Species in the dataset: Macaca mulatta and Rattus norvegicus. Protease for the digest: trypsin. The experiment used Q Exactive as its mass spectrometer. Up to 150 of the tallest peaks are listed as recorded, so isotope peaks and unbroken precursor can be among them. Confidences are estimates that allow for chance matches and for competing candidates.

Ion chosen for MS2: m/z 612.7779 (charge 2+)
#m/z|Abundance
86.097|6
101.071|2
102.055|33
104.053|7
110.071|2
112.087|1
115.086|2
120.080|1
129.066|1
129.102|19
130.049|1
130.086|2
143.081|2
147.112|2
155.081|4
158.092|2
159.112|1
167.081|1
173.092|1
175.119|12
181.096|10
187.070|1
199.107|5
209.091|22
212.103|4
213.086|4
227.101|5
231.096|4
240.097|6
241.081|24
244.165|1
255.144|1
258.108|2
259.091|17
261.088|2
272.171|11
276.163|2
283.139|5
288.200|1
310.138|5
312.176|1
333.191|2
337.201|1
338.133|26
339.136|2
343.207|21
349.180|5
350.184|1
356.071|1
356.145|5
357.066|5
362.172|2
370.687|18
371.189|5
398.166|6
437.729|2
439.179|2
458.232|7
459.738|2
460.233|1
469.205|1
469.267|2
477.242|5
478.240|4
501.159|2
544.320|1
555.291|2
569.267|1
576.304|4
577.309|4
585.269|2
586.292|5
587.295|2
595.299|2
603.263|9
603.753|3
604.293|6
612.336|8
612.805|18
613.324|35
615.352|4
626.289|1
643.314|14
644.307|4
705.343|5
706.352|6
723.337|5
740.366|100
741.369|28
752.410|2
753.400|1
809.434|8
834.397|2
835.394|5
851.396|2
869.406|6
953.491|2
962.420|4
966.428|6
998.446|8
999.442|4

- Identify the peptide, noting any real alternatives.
  #1 EPEEPGQDAPR (99%)

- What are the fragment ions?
  101.071,imm(Q)
102.055,a1
112.087,imm(R-NH3)
155.081,PG internal
158.092,y1-NH3
175.119,y1
187.070,DA internal
199.107,a2
209.091,b2-H2O
227.101,b2
231.096,EE-CO internal
241.081,EE-H2O internal
255.144,y2-NH3
259.091,EE internal
272.171,y2
283.139,PGQ internal
338.133,b3-H2O
339.136,b3-H2O 13C
343.207,y3
356.145,b3
362.172,y7-NH3++
370.687,y7++
371.189,y7++ 13C
398.166,PGQD internal
458.232,y4
469.205,PGQDA internal
569.267,y5-NH3
586.292,y5
587.295,y5 13C
626.289,y6-NH3
643.314,y6
723.337,y7-NH3
740.366,y7
741.369,y7 13C
851.396,y8-H2O
869.406,y8
998.446,y9
999.442,y9 13C

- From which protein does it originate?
  APC membrane recruitment protein 2 (AMER2, F7HQM9, Macaca mulatta), residues 245 to 255.

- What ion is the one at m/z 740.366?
  m/z 740.366 is identified as y7, representing the last 7 residues (PGQDAPR), charge 1+.

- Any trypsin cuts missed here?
  No.

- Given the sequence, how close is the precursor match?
  The calculated m/z comes out at 612.7782, for an error of -0.5 ppm.